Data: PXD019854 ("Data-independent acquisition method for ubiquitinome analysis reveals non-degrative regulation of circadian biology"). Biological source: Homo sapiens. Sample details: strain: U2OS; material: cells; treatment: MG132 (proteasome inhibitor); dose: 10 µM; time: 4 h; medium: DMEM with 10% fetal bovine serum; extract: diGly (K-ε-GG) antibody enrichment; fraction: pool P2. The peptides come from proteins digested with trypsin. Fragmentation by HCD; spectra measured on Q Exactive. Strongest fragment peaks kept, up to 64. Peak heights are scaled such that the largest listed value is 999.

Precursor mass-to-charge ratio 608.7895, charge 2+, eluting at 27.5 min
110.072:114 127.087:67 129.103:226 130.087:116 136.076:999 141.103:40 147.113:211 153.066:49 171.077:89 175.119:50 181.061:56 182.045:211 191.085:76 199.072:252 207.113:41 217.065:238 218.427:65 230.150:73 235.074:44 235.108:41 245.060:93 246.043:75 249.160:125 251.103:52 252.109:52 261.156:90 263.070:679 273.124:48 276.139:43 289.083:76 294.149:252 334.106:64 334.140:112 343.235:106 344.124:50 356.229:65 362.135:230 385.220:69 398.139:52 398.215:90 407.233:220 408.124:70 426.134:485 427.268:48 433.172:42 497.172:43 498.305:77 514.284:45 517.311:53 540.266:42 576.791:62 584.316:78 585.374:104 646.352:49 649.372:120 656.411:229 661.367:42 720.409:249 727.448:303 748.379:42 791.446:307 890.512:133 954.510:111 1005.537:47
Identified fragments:
y1-18 129.10
y1-17 130.09
Y immonium 136.08
y1 147.11
b2-64 199.07
internal YA-28 207.11
y2-64 230.15
a2 235.07
internal YA 235.11
b2-18 245.06
b2 263.07
y2-18 276.14
y2 294.15
y3-64 343.24
internal K[+114.0429]L 356.23
b3-64 362.14
internal AAK[+114.0429] 385.22
a3 398.14
y3 407.23
b3-18 408.12
b3 426.13
internal AK[+114.0429]L 427.27
b4-64 433.17
b4 497.17
internal AAK[+114.0429]L 498.31
prec-64^2+ 576.79
y4-64 585.37
y4 649.37
y5-64 656.41
y5 720.41
y6-64 727.45
y6 791.45
y7-64 890.51
y7 954.51
y8-64 1005.54
Peptide candidates: {"M[+15.9949]DYAAK[+114.0429]LM[+15.9949]K": 0.99}
PTMs: oxidation on M1, a diglycine remnant of ubiquitin on K6 and oxidation on M8
Elemental formula: C51H85N13O17S2
Precursor mass error: +1.4 ppm
Bond coverage: 7 of 8
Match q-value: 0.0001
Stretches of unproven order: M1-D2